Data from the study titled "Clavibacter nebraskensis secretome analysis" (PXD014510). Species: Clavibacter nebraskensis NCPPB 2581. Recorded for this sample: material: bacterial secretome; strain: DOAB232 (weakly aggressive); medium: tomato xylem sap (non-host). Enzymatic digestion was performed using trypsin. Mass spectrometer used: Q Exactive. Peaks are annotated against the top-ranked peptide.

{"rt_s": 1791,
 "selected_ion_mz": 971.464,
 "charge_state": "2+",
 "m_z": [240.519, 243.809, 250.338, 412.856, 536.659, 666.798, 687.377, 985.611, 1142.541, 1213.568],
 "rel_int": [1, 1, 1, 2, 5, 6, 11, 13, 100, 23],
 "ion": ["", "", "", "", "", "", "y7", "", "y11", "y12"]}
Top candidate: VTGADVADAPDQDPSAAVSR (confidence 0.60)
Observed mass: 1940.913 Da